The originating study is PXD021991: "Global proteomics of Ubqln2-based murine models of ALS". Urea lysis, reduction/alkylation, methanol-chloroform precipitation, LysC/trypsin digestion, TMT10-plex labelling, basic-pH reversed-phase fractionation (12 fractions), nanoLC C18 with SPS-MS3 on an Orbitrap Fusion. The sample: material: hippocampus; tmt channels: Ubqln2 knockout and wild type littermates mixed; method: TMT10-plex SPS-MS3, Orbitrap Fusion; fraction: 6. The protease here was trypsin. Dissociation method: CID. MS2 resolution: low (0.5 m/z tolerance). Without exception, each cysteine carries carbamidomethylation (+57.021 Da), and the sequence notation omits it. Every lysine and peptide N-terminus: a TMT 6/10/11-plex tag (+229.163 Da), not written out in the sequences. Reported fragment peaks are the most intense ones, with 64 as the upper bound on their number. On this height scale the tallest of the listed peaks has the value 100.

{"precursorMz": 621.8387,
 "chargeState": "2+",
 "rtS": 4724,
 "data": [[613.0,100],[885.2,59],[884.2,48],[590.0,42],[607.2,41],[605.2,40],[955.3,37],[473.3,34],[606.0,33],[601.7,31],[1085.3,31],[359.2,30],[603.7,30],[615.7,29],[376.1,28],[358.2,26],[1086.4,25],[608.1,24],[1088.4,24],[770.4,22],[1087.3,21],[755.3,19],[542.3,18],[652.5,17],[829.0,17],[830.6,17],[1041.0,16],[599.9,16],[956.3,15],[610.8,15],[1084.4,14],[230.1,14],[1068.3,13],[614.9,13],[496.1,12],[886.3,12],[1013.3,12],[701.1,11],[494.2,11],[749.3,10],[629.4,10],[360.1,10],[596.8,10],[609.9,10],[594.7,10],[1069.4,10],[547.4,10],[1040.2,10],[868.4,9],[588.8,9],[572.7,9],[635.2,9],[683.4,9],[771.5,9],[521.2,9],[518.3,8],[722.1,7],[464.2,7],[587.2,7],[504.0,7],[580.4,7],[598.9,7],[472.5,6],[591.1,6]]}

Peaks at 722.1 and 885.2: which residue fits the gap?
The step is 163.1; tyrosine (Y) has residue mass 163.1 and matches it.

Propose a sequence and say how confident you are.
#1 QYSFEALR, probability 99%

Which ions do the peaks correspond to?
358.2 b1, 359.2 y3, 360.1 y3 isotope, 504.0 b2-NH3, 521.2 b2, 580.4 a3, 613.0 parent-H2O++, 635.2 y5, 722.1 y6, 755.3 b4, 884.2 b5, 885.2 y7, 886.3 y7 isotope, 955.3 b6, 956.3 b6 isotope, 1068.3 b7, 1069.4 b7 isotope

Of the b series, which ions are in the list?
b1, b2, b4, b5, b6 and b7.